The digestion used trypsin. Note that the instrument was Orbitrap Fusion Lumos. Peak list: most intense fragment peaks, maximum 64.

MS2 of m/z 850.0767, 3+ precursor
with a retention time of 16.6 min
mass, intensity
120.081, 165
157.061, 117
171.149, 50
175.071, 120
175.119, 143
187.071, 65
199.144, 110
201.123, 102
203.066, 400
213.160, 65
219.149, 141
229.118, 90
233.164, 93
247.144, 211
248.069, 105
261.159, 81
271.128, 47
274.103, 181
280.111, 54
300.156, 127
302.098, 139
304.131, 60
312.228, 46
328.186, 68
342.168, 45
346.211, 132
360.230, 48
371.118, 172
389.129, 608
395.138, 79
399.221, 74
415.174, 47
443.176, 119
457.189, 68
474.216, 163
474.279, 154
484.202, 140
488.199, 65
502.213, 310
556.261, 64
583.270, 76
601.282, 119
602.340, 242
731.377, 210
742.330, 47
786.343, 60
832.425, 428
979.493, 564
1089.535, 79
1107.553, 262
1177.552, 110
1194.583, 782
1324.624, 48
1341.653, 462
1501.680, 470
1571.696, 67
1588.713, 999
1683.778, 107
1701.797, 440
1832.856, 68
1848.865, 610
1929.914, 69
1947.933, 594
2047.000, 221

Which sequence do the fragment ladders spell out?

The neutral mass is 2547.208 Da for the 3+ precursor at m/z 850.0767.

Reading the y ions from the C-terminus, with water plus a proton (19.018) as the start:
y1 175.119: +156.101 = R
y 474.279: +299.160 = perhaps L/I + W (order unknown)
y 602.340: +128.061 = Q
y 731.377: +129.037 = E
y 832.425: +101.048 = T
y 979.493: +147.068 = F
y 1107.553: +128.060 = Q
y 1194.583: +87.030 = S
y 1341.653: +147.070 = F
y 1501.680: +160.027 = C(+57.02)
y 1588.713: +87.033 = S
y 1701.797: +113.084 = L/I
y 1848.865: +147.068 = F
y 1947.933: +99.068 = V
y 2047.000: +99.067 = V
Remaining mass between the last y ion and MH+: 501.22 = a stretch that the mass alone does not identify

Stepping through the b ions from the N-terminus, beginning from a proton (1.007):
b2 203.066: +202.059 = perhaps A + M, or D + S (order unknown)
b3 274.103: +71.037 = A
b4 389.129: +115.026 = D
b5 502.213: +113.084 = L/I
b6 601.282: +99.069 = V

Combined: [202.059 Da]ADLVVFLSC[+57.0215]FSQFTEQ[299.160 Da]R. These steps give only the mass of each gap. Leu and Ile weigh the same, so both are written L.

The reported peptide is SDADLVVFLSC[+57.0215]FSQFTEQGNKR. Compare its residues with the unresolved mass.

202.059 = SD (calculated 202.059)
299.160 = GNK (calculated 299.159)
The peptide's calculated mass is 2547.206 Da.

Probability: 0.99
Peak labels: 120.081 imm. F, 171.149 internal VV-CO, 175.071 a2, 175.119 y1, 187.071 internal DA, 199.144 internal VV, 201.123 internal LS, 203.066 b2, 213.160 internal LV, 219.149 internal VF-CO, 229.118 internal DL, 233.164 internal FL-CO, 247.144 internal VF, 248.069 internal SC[+57.0215], 261.159 internal FL, 274.103 b3, 300.156 internal ADL, 302.098 internal DAD, 312.228 internal LVV, 328.186 internal DLV, 346.211 internal VVF, 360.230 internal VFL, 371.118 b4-H2O, 389.129 b4, 395.138 internal SC[+57.0215]F, 399.221 internal ADLV, 474.216 a5, 474.279 y4, 484.202 b5-H2O, 502.213 b5, 583.270 b6-H2O, 601.282 b6, 602.340 y5, 731.377 y6, 786.343 y13-NH3++, 832.425 y7, 979.493 y8, 1089.535 y9-H2O, 1107.553 y9, 1177.552 y10-NH3, 1194.583 y10, 1324.624 y11-NH3, 1341.653 y11, 1501.680 y12, 1571.696 y13-NH3, 1588.713 y13, 1683.778 y14-H2O, 1701.797 y14, 1848.865 y15, 1929.914 y16-H2O, 1947.933 y16, 2047.000 y17